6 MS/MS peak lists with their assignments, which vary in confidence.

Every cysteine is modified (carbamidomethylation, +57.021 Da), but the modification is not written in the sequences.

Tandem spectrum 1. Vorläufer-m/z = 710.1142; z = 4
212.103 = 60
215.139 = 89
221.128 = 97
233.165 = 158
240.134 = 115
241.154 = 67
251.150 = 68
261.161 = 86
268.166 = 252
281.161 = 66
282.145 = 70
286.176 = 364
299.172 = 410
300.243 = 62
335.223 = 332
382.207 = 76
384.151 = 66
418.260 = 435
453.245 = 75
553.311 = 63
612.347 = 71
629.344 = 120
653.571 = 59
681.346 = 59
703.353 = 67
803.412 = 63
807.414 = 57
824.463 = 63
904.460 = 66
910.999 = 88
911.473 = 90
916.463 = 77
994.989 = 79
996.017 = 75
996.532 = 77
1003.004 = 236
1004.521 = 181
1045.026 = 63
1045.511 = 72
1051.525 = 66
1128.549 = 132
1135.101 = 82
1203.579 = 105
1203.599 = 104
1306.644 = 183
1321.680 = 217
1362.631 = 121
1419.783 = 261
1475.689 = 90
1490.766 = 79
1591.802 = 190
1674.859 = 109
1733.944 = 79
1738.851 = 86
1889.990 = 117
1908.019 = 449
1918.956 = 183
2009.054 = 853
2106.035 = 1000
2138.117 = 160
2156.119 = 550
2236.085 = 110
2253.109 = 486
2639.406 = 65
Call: NALTALFTSSGR[Label:13C(6)]PPSQPNTQDK[Label:2H(4)]T[Phospho]PSK[Label:2H(4)] (0.85)
Intensity explained: 52%; Source protein: Cip1-interacting zinc finger protein (CIZ1, Q9ULV3); Order not shown by the fragments: N1-L3, T4-S9, G11-P14, S15-Q16, P17-T23, P24-K26
Assigned peaks:
212.103 = 60 = int(PN)
215.139 = 89 = int(LT)
221.128 = 97 = ?
233.165 = 158 = int(LF-CO)
240.134 = 115 = ?
241.154 = 67 = ?
251.150 = 68 = ?
261.161 = 86 = int(LF)
268.166 = 252 = int(ALT-H2O)
281.161 = 66 = b3-H2O
282.145 = 70 = b3-NH3
286.176 = 364 = int(ALT)
299.172 = 410 = b3
300.243 = 62 = ?
335.223 = 332 = y3
382.207 = 76 = b4-H2O
384.151 = 66 = ?
418.260 = 435 = y4-H3PO4
453.245 = 75 = b5-H2O
553.311 = 63 = y10-H3PO4++
612.347 = 71 = ?
629.344 = 120 = ?
653.571 = 59 = ?
681.346 = 59 = ?
703.353 = 67 = ?
803.412 = 63 = ?
807.414 = 57 = ?
824.463 = 63 = ?
904.460 = 66 = ?
910.999 = 88 = y17-H3PO4++
911.473 = 90 = ?
916.463 = 77 = y16++
994.989 = 79 = y18-NH3++
996.017 = 75 = ?
996.532 = 77 = ?
1003.004 = 236 = ?
1004.521 = 181 = ?
1045.026 = 63 = y19-H2O++
1045.511 = 72 = ?
1051.525 = 66 = ?
1128.549 = 132 = ?
1135.101 = 82 = y21-H3PO4++
1203.579 = 105 = y10
1203.599 = 104 = ?
1306.644 = 183 = ?
1321.680 = 217 = ?
1362.631 = 121 = ?
1419.783 = 261 = b14
1475.689 = 90 = ?
1490.766 = 79 = ?
1591.802 = 190 = ?
1674.859 = 109 = ?
1733.944 = 79 = y16-H3PO4
1738.851 = 86 = ?
1889.990 = 117 = ?
1908.019 = 449 = y18-H3PO4
1918.956 = 183 = y17
2009.054 = 853 = y19-H3PO4
2106.035 = 1000 = ?
2138.117 = 160 = ?
2156.119 = 550 = y20-H3PO4
2236.085 = 110 = y20-H2O
2253.109 = 486 = ?
2639.406 = 65 = ?

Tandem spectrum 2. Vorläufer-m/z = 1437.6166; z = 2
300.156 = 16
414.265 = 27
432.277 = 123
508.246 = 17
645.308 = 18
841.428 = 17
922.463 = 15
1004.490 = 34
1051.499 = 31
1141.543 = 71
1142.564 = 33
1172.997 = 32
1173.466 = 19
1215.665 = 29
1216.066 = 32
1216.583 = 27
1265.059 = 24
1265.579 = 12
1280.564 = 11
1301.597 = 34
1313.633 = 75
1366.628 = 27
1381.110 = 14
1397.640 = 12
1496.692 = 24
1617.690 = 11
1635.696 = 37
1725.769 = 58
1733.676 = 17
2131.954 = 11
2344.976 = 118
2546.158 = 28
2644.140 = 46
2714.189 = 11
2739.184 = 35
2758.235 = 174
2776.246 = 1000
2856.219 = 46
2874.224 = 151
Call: TEDR[Label:13C(6)]HPVYHPEEGGDEGGSGYS[Phospho]PPSK[Label:2H(4)] (0.85); or TEDR[Label:13C(6)]HPVYHPEEGGDEGGS[Phospho]GYSPPSK[Label:2H(4)] (0.05)
Intensity explained: 37%; Source protein: Centrosomal protein of 152 kDa (CEP152, O94986); Order not shown by the fragments: T1-E2, P6-V7, P10-E12, G13-D15, E16-S22, P23-K26
Assigned peaks for the leading candidate:
300.156 = 16 = ?
414.265 = 27 = y4-H2O
432.277 = 123 = y4
508.246 = 17 = b4
645.308 = 18 = b5
841.428 = 17 = b7
922.463 = 15 = y10-H3PO4
1004.490 = 34 = b8
1051.499 = 31 = y11-H3PO4
1141.543 = 71 = b9
1142.564 = 33 = ?
1172.997 = 32 = b22-H3PO4++
1173.466 = 19 = ?
1215.665 = 29 = ?
1216.066 = 32 = y23-H3PO4++
1216.583 = 27 = ?
1265.059 = 24 = y23++
1265.579 = 12 = ?
1280.564 = 11 = y14-H3PO4
1301.597 = 34 = ?
1313.633 = 75 = ?
1366.628 = 27 = ?
1381.110 = 14 = ?
1397.640 = 12 = ?
1496.692 = 24 = b12
1617.690 = 11 = ?
1635.696 = 37 = y17-H3PO4
1725.769 = 58 = b15
1733.676 = 17 = y17
2131.954 = 11 = y21-H3PO4
2344.976 = 118 = b22-H3PO4
2546.158 = 28 = y24-H3PO4
2644.140 = 46 = y24
2714.189 = 11 = ?
2739.184 = 35 = ?
2758.235 = 174 = ?
2776.246 = 1000 = ?
2856.219 = 46 = ?
2874.224 = 151 = precursor

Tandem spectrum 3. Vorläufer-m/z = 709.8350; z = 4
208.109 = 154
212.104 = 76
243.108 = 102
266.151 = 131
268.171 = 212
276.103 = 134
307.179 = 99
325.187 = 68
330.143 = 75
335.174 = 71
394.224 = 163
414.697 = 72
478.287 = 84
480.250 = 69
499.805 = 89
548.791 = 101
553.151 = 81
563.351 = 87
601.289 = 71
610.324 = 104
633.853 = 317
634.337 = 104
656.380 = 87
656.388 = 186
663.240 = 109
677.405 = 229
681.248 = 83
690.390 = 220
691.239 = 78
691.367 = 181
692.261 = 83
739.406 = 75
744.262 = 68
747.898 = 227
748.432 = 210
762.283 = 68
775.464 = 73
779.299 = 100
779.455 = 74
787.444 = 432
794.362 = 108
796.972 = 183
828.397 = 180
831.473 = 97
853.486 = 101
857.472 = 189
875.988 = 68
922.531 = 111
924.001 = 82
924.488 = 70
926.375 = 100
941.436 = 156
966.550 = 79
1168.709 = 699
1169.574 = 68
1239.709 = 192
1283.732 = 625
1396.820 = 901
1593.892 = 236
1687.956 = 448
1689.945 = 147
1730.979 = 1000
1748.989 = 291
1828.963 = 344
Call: AGM[Oxidation]SSNQSISS[Phospho]PVLDAVPR[Label:13C(6)]T[Phospho]PSR[Label:13C(6)]ER[Label:13C(6)] (0.70); or AGM[Oxidation]SSNQSIS[Phospho]SPVLDAVPR[Label:13C(6)]T[Phospho]PSR[Label:13C(6)]ER[Label:13C(6)] (0.15)
Source protein: Serine/arginine repetitive matrix protein 2 (SRRM2, Q9UQ35)
Assigned peaks for the leading candidate:
208.109 = 154 = ?
212.104 = 76 = b3-CH4SO
243.108 = 102 = ?
266.151 = 131 = ?
268.171 = 212 = ?
276.103 = 134 = b3
307.179 = 99 = ?
325.187 = 68 = ?
330.143 = 75 = int(SNQ)
335.174 = 71 = ?
394.224 = 163 = ?
414.697 = 72 = ?
478.287 = 84 = ?
480.250 = 69 = ?
499.805 = 89 = y8-H3PO4++
548.791 = 101 = y8++
553.151 = 81 = ?
563.351 = 87 = ?
601.289 = 71 = ?
610.324 = 104 = ?
633.853 = 317 = y10++
634.337 = 104 = ?
656.380 = 87 = ?
656.388 = 186 = y5
663.240 = 109 = ?
677.405 = 229 = ?
681.248 = 83 = ?
690.390 = 220 = ?
691.239 = 78 = ?
691.367 = 181 = y11++
692.261 = 83 = b7
739.406 = 75 = ?
744.262 = 68 = ?
747.898 = 227 = y12++
748.432 = 210 = y13-H3PO4++
762.283 = 68 = b8-NH3
775.464 = 73 = ?
779.299 = 100 = b8
779.455 = 74 = ?
787.444 = 432 = ?
794.362 = 108 = ?
796.972 = 183 = y14-H3PO4++
828.397 = 180 = ?
831.473 = 97 = ?
853.486 = 101 = ?
857.472 = 189 = ?
875.988 = 68 = ?
922.531 = 111 = ?
924.001 = 82 = y16-H3PO4++
924.488 = 70 = ?
926.375 = 100 = ?
941.436 = 156 = ?
966.550 = 79 = ?
1168.709 = 699 = y10-H3PO4
1169.574 = 68 = ?
1239.709 = 192 = ?
1283.732 = 625 = y11-H3PO4
1396.820 = 901 = y12-H3PO4
1593.892 = 236 = y13
1687.956 = 448 = ?
1689.945 = 147 = ?
1730.979 = 1000 = ?
1748.989 = 291 = ?
1828.963 = 344 = ?

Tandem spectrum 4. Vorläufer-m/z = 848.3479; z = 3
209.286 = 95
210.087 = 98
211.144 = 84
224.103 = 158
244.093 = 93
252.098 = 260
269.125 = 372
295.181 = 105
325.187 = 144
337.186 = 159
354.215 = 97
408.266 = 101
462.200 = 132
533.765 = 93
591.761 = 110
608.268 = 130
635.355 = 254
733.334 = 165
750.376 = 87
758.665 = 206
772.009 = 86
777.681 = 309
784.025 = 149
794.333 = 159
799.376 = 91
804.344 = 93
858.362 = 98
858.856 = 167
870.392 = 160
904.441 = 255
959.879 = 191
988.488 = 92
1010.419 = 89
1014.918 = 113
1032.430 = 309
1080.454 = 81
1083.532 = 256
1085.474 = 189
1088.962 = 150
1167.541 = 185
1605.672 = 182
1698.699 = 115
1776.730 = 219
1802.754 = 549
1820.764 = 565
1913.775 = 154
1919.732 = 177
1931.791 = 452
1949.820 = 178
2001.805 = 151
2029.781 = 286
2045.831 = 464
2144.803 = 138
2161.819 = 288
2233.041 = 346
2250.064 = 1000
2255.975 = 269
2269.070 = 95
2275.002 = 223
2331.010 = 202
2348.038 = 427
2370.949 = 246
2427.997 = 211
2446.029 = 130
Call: NGPLNESQEDEEDSEHGTS[Phospho]LNR[Label:13C(6)] (0.70); or NGPLNESQEDEEDSEHGT[Phospho]SLNR[Label:13C(6)] (0.25)
Source protein: Serine/threonine-protein kinase TAO3 (TAOK3, Q9H2K8)
Assigned peaks for the leading candidate:
209.286 = 95 = ?
210.087 = 98 = ?
211.144 = 84 = ?
224.103 = 158 = ?
244.093 = 93 = ?
252.098 = 260 = b3-NH3
269.125 = 372 = b3
295.181 = 105 = y2
325.187 = 144 = int(PLN)
337.186 = 159 = ?
354.215 = 97 = ?
408.266 = 101 = y3
462.200 = 132 = ?
533.765 = 93 = ?
591.761 = 110 = ?
608.268 = 130 = b6-NH3
635.355 = 254 = y6-H3PO4
733.334 = 165 = y6
750.376 = 87 = ?
758.665 = 206 = ?
772.009 = 86 = ?
777.681 = 309 = ?
784.025 = 149 = ?
794.333 = 159 = ?
799.376 = 91 = ?
804.344 = 93 = ?
858.362 = 98 = ?
858.856 = 167 = ?
870.392 = 160 = y7
904.441 = 255 = ?
959.879 = 191 = y16++
988.488 = 92 = y9-H3PO4
1010.419 = 89 = ?
1014.918 = 113 = ?
1032.430 = 309 = y18-H3PO4++
1080.454 = 81 = ?
1083.532 = 256 = ?
1085.474 = 189 = ?
1088.962 = 150 = y19-H3PO4++
1167.541 = 185 = ?
1605.672 = 182 = y14-H3PO4
1698.699 = 115 = ?
1776.730 = 219 = ?
1802.754 = 549 = ?
1820.764 = 565 = y16-H3PO4
1913.775 = 154 = ?
1919.732 = 177 = ?
1931.791 = 452 = ?
1949.820 = 178 = y17-H3PO4
2001.805 = 151 = ?
2029.781 = 286 = y17-H2O
2045.831 = 464 = ?
2144.803 = 138 = y18-NH3
2161.819 = 288 = y18
2233.041 = 346 = ?
2250.064 = 1000 = ?
2255.975 = 269 = ?
2269.070 = 95 = ?
2275.002 = 223 = ?
2331.010 = 202 = y21-H3PO4
2348.038 = 427 = ?
2370.949 = 246 = ?
2427.997 = 211 = ?
2446.029 = 130 = ?

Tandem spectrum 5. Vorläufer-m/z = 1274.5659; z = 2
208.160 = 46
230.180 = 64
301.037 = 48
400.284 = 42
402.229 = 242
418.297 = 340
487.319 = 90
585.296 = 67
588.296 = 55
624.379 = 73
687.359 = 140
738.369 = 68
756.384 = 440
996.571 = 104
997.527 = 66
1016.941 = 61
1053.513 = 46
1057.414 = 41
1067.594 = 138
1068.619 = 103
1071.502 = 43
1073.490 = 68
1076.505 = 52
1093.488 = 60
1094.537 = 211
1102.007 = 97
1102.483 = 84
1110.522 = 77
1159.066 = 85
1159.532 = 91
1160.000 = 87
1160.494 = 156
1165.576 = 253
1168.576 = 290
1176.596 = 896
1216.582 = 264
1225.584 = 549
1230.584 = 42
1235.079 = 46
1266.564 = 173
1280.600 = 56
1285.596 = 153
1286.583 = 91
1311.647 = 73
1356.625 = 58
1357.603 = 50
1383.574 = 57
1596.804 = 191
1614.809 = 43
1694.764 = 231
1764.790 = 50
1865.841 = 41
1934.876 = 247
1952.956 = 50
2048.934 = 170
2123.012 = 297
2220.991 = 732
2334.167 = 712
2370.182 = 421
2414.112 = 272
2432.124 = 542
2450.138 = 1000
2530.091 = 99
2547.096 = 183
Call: K[Label:2H(4)]PGDGEVS[Phospho]PSTEDAPFQHS[Phospho]PLGK[Label:2H(4)] (0.99)
Intensity explained: 38%; Source protein: Germinal-center associated nuclear protein (MCM3AP, O60318); Order not shown by the fragments: K1-P2, G3-D4, G5-E6, P9-E12, P15-H18, P20-L21, G22-K23
Assigned peaks:
208.160 = 46 = y2
230.180 = 64 = b2
301.037 = 48 = ?
400.284 = 42 = y4-H2O
402.229 = 242 = b4
418.297 = 340 = y4
487.319 = 90 = y5-H3PO4
585.296 = 67 = y5
588.296 = 55 = b6
624.379 = 73 = y6-H3PO4
687.359 = 140 = b7
738.369 = 68 = ?
756.384 = 440 = b8-H3PO4
996.571 = 104 = ?
997.527 = 66 = ?
1016.941 = 61 = b19-H3PO4++
1053.513 = 46 = ?
1057.414 = 41 = b19-NH3++
1067.594 = 138 = y10-H3PO4
1068.619 = 103 = ?
1071.502 = 43 = ?
1073.490 = 68 = ?
1076.505 = 52 = ?
1093.488 = 60 = ?
1094.537 = 211 = y9
1102.007 = 97 = ?
1102.483 = 84 = ?
1110.522 = 77 = ?
1159.066 = 85 = ?
1159.532 = 91 = ?
1160.000 = 87 = ?
1160.494 = 156 = ?
1165.576 = 253 = y10
1168.576 = 290 = ?
1176.596 = 896 = ?
1216.582 = 264 = ?
1225.584 = 549 = precursor-H3PO4++
1230.584 = 42 = ?
1235.079 = 46 = ?
1266.564 = 173 = ?
1280.600 = 56 = y11
1285.596 = 153 = b13-H3PO4
1286.583 = 91 = ?
1311.647 = 73 = ?
1356.625 = 58 = b14-H3PO4
1357.603 = 50 = ?
1383.574 = 57 = b13
1596.804 = 191 = y15-H3PO4
1614.809 = 43 = ?
1694.764 = 231 = y15
1764.790 = 50 = ?
1865.841 = 41 = ?
1934.876 = 247 = ?
1952.956 = 50 = ?
2048.934 = 170 = y19-H3PO4
2123.012 = 297 = ?
2220.991 = 732 = y21-H3PO4
2334.167 = 712 = ?
2370.182 = 421 = ?
2414.112 = 272 = ?
2432.124 = 542 = ?
2450.138 = 1000 = ?
2530.091 = 99 = ?
2547.096 = 183 = ?

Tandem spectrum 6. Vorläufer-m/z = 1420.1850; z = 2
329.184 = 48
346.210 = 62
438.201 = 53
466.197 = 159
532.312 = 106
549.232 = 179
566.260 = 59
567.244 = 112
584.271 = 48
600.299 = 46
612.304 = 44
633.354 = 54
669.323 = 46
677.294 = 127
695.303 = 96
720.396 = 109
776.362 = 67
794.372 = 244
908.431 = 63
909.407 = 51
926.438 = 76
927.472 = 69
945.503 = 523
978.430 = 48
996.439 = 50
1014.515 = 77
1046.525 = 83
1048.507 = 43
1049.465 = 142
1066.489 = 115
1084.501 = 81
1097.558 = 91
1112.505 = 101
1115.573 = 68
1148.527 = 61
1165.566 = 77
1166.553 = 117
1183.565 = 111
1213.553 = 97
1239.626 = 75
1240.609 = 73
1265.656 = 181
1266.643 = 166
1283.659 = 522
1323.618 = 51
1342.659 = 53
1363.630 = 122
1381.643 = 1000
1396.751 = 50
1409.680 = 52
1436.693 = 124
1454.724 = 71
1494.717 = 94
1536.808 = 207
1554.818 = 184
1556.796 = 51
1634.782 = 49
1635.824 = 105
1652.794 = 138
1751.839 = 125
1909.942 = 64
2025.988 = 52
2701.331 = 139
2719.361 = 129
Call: QEGPATQVDSAVGTLPATSPQSTS[Phospho]VQAK[Label:2H(4)] (0.30); or QEGPATQVDSAVGTLPATSPQST[Phospho]SVQAK[Label:2H(4)] (0.10); or QEGPATQVDSAVGTLPATS[Phospho]PQSTSVQAK[Label:2H(4)] (0.10); or QEGPATQVDSAVGTLPATSPQS[Phospho]TSVQAK[Label:2H(4)] (0.10)
Assigned peaks for the leading candidate:
329.184 = 48 = int(TQV)
346.210 = 62 = ?
438.201 = 53 = ?
466.197 = 159 = b5-NH3
532.312 = 106 = ?
549.232 = 179 = ?
566.260 = 59 = b6-H2O
567.244 = 112 = b6-NH3
584.271 = 48 = b6
600.299 = 46 = ?
612.304 = 44 = int(PATQVD)
633.354 = 54 = ?
669.323 = 46 = ?
677.294 = 127 = ?
695.303 = 96 = b7-NH3
720.396 = 109 = ?
776.362 = 67 = ?
794.372 = 244 = b8-NH3
908.431 = 63 = ?
909.407 = 51 = b9-NH3
926.438 = 76 = b9
927.472 = 69 = ?
945.503 = 523 = ?
978.430 = 48 = ?
996.439 = 50 = b10-NH3
1014.515 = 77 = ?
1046.525 = 83 = ?
1048.507 = 43 = ?
1049.465 = 142 = ?
1066.489 = 115 = b11-H2O
1084.501 = 81 = b11
1097.558 = 91 = ?
1112.505 = 101 = ?
1115.573 = 68 = ?
1148.527 = 61 = ?
1165.566 = 77 = b12-H2O
1166.553 = 117 = b12-NH3
1183.565 = 111 = b12
1213.553 = 97 = ?
1239.626 = 75 = ?
1240.609 = 73 = ?
1265.656 = 181 = ?
1266.643 = 166 = ?
1283.659 = 522 = ?
1323.618 = 51 = b14-H2O
1342.659 = 53 = ?
1363.630 = 122 = ?
1381.643 = 1000 = ?
1396.751 = 50 = ?
1409.680 = 52 = ?
1436.693 = 124 = ?
1454.724 = 71 = b15
1494.717 = 94 = ?
1536.808 = 207 = ?
1554.818 = 184 = ?
1556.796 = 51 = ?
1634.782 = 49 = ?
1635.824 = 105 = ?
1652.794 = 138 = ?
1751.839 = 125 = ?
1909.942 = 64 = ?
2025.988 = 52 = ?
2701.331 = 139 = ?
2719.361 = 129 = ?

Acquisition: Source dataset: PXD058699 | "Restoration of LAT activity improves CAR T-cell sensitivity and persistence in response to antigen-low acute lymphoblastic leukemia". The biological material was derived from Homo sapiens. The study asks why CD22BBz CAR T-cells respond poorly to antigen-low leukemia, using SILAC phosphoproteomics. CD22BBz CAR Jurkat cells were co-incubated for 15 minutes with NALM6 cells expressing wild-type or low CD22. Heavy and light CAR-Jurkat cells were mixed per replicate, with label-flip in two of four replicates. The sample was digested using trypsin. Measured on Q Exactive HF-X. Processing: isotope clusters collapsed and converted to charge 1; other peaks left as measured.